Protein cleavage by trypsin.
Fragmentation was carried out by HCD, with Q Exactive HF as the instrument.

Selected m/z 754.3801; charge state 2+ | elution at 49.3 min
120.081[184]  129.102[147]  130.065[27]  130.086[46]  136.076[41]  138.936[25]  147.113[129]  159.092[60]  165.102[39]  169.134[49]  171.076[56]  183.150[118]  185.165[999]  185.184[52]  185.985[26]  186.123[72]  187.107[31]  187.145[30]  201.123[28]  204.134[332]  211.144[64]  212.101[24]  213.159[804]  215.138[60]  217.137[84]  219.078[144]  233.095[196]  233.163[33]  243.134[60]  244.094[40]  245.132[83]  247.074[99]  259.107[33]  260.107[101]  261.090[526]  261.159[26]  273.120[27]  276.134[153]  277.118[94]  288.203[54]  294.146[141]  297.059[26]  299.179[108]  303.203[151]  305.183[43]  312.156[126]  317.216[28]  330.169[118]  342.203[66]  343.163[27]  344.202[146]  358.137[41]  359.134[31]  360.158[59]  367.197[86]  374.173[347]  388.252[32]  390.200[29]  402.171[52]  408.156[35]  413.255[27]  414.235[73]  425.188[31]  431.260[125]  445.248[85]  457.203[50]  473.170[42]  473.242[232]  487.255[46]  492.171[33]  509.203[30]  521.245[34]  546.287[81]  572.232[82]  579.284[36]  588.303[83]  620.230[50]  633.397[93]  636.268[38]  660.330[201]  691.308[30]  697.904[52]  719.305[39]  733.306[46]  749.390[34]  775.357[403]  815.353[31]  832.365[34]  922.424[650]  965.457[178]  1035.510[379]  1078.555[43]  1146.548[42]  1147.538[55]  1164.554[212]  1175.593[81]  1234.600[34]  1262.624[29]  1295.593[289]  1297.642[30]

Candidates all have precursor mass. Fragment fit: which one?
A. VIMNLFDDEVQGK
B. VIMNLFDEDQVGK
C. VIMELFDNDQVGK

Candidate C. Per candidate, the matched b and y ions number 7 for A, 9 for B and 14 for C.

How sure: confident
Marked peaks: 120.081: Imm-F | 129.102: y1-H2O | 130.086: y1-NH3 | 147.113: y1 | 185.165: a2 | 186.123: y2-H2O | 187.107: y2-NH3 | 204.134: y2 | 213.159: b2 | 215.138: internal-EL-CO | 217.137: internal-IM-CO | 233.095: internal-ME-CO | 233.163: internal-LF-CO | 243.134: internal-EL | 244.094: internal-DQ | 245.132: internal-IM | 261.090: internal-ME | 261.159: internal-LF | 303.203: y3 | 343.163: internal-DQV | 344.202: b3 | 358.137: internal-NDQ | 374.173: internal-IME | 390.200: internal-ELF | 414.235: y4-NH3 | 431.260: y4 | 445.248: a4 | 457.203: internal-NDQV | 473.242: b4 | 487.255: internal-IMEL | 492.171: internal-FDND | 521.245: internal-MELF | 546.287: y5 | 660.330: y6 | 775.357: y7 | 922.424: y8 | 1035.510: y9 | 1146.548: y10-H2O | 1164.554: y10 | 1295.593: y11